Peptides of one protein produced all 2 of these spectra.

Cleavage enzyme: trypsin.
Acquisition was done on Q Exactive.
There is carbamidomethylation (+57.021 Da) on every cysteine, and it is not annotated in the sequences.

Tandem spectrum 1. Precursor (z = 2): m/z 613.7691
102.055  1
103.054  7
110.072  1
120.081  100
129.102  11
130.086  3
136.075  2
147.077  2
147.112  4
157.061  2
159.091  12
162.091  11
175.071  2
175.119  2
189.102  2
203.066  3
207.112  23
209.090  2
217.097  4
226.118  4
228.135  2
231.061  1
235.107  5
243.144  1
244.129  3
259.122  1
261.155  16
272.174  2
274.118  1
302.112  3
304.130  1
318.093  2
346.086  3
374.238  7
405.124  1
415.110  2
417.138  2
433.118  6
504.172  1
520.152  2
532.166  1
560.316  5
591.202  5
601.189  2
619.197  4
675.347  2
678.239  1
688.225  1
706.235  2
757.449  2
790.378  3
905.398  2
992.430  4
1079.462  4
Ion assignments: {"147.112": "y(1) +K", "261.155": "y(2) +N", "374.238": "y(3) +I", "560.316": "y(4) +W", "675.347": "y(5) +D", "790.378": "y(6) +D", "905.398": "y(7) +D", "992.430": "y(8) +S", "1079.462": "y(9) +S", "235.107": "b(2) +FS", "129.102": "y(1)-H2O", "130.086": "y(1)-NH3", "243.144": "y(2)-H2O", "244.129": "y(2)-NH3", "217.097": "b(2)-H2O", "304.130": "b(3)-H2O", "207.112": "a(2)", "147.077": "internal-SS-CO", "157.061": "internal-SS-H2O", "175.071": "internal-SS", "203.066": "internal-SD", "228.135": "internal-IN", "231.061": "internal-DD", "274.118": "internal-DW-CO", "302.112": "internal-DW", "318.093": "internal-SDD", "346.086": "internal-DDD", "405.124": "internal-SSDD", "417.138": "internal-DDW", "433.118": "internal-SDDD", "532.166": "internal-DDDW", "120.081": "Imm-F", "159.091": "Imm-W"}
Putative peptide: FSSDDDWINK
Estimated probability: 0.99
Also possible: none

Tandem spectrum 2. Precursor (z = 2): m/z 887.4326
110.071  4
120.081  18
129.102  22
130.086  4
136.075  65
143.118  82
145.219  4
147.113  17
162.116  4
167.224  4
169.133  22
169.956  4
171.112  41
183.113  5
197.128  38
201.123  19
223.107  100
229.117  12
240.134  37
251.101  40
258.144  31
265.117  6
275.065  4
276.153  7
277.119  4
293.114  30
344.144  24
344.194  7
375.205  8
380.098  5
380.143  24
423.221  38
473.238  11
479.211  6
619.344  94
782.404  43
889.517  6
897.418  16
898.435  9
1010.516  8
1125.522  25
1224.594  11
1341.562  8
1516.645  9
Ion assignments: {"147.113": "y(1) +K", "276.153": "y(2) +E", "423.221": "y(3) +F", "619.344": "y(5) +PV", "782.404": "y(6) +Y", "897.418": "y(7) +D", "1010.516": "y(8) +I", "1224.594": "y(10) +VD", "171.112": "b(2) +GI", "258.144": "b(3) +S", "129.102": "y(1)-H2O", "130.086": "y(1)-NH3", "240.134": "b(3)-H2O", "143.118": "a(2)", "169.133": "internal-PV-CO", "183.113": "internal-IS-H2O", "197.128": "internal-PV", "201.123": "internal-IS", "223.107": "internal-SY-CO", "229.117": "internal-EV", "251.101": "internal-SY", "265.117": "internal-YE-CO", "277.119": "internal-FE", "293.114": "internal-YE", "344.144": "internal-EVD", "344.194": "internal-PVF", "380.143": "internal-SYE", "473.238": "internal-PVFE", "479.211": "internal-SYEV", "120.081": "Imm-F", "136.075": "Imm-Y"}
Putative peptide: GISYEVDIDYPVFEK
Estimated probability: 0.99
Also possible: none

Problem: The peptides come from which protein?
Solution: Deacetylase PdaC domain-containing protein (HMPREF9195_01184, A0AA87NS56, Treponema medium).

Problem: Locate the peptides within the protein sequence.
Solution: GISYEVDIDYPVFEK (39-53), FSSDDDWINK (170-179).

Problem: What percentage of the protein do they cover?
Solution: Covered residues: 25/225 (11%).